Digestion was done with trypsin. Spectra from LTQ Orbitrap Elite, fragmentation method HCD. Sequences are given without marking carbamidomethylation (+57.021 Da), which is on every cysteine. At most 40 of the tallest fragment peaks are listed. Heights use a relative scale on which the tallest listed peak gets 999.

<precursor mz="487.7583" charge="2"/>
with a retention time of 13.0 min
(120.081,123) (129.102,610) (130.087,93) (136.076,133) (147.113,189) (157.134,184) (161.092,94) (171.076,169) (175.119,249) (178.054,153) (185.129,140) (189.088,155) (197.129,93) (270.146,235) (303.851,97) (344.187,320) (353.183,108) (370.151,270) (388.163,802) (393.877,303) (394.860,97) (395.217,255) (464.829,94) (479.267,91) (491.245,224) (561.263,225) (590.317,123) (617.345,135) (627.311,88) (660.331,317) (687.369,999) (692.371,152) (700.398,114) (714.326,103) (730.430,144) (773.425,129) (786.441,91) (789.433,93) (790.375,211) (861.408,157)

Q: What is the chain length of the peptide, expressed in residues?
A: Length: 10 residues.

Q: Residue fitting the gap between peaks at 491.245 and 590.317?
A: Observed 99.072, residue mass 99.068, matched to valine (V).

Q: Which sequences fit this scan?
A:
1. STVPVGTADK, probable, 90%

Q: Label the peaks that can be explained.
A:
mz,ion
147.113,y1
491.245,y5
590.317,y6
687.369,y7
344.187,y7++
786.441,y8
189.088,b2
129.102,y1-H2O
130.087,y1-NH3
171.076,b2-H2O
270.146,b3-H2O
161.092,a2